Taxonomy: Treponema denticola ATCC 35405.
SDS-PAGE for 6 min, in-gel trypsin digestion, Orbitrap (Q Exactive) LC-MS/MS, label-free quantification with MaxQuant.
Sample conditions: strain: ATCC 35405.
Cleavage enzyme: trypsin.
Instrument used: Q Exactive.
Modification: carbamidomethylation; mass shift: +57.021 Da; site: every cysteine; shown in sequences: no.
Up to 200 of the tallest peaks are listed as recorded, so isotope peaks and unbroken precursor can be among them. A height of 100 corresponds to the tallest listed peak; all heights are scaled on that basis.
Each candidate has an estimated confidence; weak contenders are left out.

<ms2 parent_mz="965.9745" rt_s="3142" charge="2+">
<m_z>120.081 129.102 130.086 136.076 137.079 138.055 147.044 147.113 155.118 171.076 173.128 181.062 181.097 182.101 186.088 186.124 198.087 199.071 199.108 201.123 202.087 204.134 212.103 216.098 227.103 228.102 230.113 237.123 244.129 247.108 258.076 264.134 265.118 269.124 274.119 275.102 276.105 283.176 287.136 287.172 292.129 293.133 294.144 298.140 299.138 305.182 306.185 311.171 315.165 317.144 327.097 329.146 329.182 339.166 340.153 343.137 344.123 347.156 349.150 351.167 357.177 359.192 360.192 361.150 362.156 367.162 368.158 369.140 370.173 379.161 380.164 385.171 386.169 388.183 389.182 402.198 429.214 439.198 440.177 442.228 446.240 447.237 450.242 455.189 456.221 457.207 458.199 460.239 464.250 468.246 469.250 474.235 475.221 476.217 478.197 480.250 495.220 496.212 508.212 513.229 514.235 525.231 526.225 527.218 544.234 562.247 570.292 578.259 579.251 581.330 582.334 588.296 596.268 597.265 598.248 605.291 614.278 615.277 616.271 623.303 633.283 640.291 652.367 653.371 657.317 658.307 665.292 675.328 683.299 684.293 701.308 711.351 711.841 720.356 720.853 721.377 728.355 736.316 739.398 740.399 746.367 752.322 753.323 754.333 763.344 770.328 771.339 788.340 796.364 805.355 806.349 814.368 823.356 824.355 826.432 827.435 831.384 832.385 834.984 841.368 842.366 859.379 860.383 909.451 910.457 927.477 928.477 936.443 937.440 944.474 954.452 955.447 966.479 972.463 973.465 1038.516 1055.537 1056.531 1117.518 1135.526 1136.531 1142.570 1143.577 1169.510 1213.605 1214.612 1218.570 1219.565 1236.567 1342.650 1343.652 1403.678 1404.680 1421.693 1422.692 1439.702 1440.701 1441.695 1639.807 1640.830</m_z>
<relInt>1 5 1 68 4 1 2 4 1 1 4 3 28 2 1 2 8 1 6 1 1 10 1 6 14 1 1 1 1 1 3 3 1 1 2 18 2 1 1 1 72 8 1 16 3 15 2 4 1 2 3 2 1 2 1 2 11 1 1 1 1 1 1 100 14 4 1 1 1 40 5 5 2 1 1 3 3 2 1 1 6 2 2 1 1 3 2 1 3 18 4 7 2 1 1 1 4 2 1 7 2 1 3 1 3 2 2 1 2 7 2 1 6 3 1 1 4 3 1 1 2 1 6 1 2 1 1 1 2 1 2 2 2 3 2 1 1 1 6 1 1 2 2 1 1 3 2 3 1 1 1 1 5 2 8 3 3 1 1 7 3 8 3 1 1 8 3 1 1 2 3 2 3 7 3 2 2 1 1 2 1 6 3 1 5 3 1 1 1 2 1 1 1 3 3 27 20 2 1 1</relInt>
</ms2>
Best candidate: YQSIPEASQTSSAIYTGK
Estimated confidence: firm
PTMs: none; Chemical formula: C84H131N21O31; Monoisotopic mass: 1929.9320 Da; Error: +1.3 ppm; Share of listed intensity explained: 72%; Bonds covered: 16 of 17; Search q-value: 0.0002; Protein: Metalloprotease TldD/E C-terminal domain-containing protein (TDE_2405, Q73JL3); Location: 103-120; Order not shown by the fragments: Y1-Q2
Annotated peaks: y1-H2O at 129.10 | y1-NH3 at 130.09 | imm(Y) at 136.08 | imm(Y) isotope at 137.08 | y1 at 147.11 | SI-CO internal at 173.13 | y2-H2O at 186.12 | QS-H2O internal at 198.09 | PE-CO internal at 199.11 | SI internal at 201.12 | y2 at 204.13 | QT-H2O internal at 212.10 | QS internal at 216.10 | PE internal at 227.10 | QT internal at 230.11 | YT-CO internal at 237.12 | YT-H2O internal at 247.11 | a2 at 264.13 | YT internal at 265.12 | ASQ-H2O internal at 269.12 | b2-H2O at 274.12 | b2-NH3 at 275.10 | b2-NH3 isotope at 276.11 | ASQ internal at 287.14 | y3-H2O at 287.17 | b2 at 292.13 | b2 isotope at 293.13 | PEA internal at 298.14 | y3 at 305.18 | y3 isotope at 306.19 | QSI-H2O internal at 311.17 | SQT internal at 317.14 | QSI internal at 329.18 | TSSA internal at 347.16 | a3 at 351.17 | SSAI internal at 359.19 | b3-H2O at 361.15 | b3-H2O isotope at 362.16 | b3 at 379.16 | b3 isotope at 380.16 | PEAS internal at 385.17 | ASQT internal at 388.18 | y4 at 468.25 | y4 isotope at 469.25 | b4-H2O at 474.24 | b4-NH3 at 475.22 | PEASQ internal at 513.23 | PEASQ internal isotope at 514.24 | y5 at 581.33 | y5 isotope at 582.33 | PEASQT internal at 614.28 | PEASQT internal isotope at 615.28 | y6 at 652.37 | y6 isotope at 653.37 | b6-NH3 at 701.31 | y14-H2O++ at 711.35 | y14-NH3++ at 711.84 | y14++ at 720.36 | y14++ isotope at 720.85 | y7 at 739.40 | y7 isotope at 740.40 | y8 at 826.43 | y8 isotope at 827.44 | b8-NH3 at 859.38 | b8-NH3 isotope at 860.38 | y9 at 927.48 | y9 isotope at 928.48 | y10-NH3 at 1038.52 | y10 at 1055.54 | y11 at 1142.57 | y11 isotope at 1143.58 | y12 at 1213.61 | y12 isotope at 1214.61 | y13 at 1342.65 | y13 isotope at 1343.65 | y14-H2O at 1421.69 | y14-H2O isotope at 1422.69 | y14 at 1439.70 | y14 isotope at 1440.70 | y14 2nd isotope at 1441.70 | y16 at 1639.81